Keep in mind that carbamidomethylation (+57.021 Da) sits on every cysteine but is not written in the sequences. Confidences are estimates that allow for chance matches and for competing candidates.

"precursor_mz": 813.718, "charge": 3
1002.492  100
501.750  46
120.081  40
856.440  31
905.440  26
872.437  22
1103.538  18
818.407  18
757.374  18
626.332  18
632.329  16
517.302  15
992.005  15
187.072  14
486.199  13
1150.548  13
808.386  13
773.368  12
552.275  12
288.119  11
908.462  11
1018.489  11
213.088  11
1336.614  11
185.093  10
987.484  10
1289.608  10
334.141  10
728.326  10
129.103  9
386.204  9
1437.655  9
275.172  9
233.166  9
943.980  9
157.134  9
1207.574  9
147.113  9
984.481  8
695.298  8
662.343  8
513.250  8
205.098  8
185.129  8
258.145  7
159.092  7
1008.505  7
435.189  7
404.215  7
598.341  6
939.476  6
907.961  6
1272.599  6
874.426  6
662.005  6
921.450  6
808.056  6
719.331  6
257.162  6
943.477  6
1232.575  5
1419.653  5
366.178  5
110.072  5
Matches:
1. FIDHLM[+15.9949]VMFGETPSWDLEQK	60%
2. FIDHLMVM[+15.9949]FGETPSWDLEQK	40%
Localization is not certain.
Protein's organism: Homo sapiens
Annotation, taking the likeliest candidate:
110.07 imm(H)
120.08 imm(F)
129.10 y1-H2O
147.11 y1
159.09 imm(W)
185.09 int. PS
187.07 int. GE
205.10 int. FG
233.17 a2
257.16 y2-H2O
258.15 y2-NH3
275.17 y2
288.12 int. GET
334.14 int. FGE
366.18 int. IDH
386.20 y3-H2O
404.22 y3
435.19 int. FGET
486.20 int. PSWD
501.75 y8++
513.25 b4
517.30 y4
552.28 y9++
598.34 a5
626.33 b5
632.33 y5
719.33 b12++
728.33 int. PSWDLE
773.37 b6
818.41 y6
872.44 b7
905.44 y7
939.48 b8-CH4SO
984.48 y8-H2O
1002.49 y8
1103.54 y9
1150.55 b9
1207.57 b10
1232.58 y10
1289.61 y11
1336.61 b11
1419.65 b12-H2O
1437.66 b12

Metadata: Sample: Homo sapiens. The digest was prepared with trypsin. Precursors were fragmented using HCD.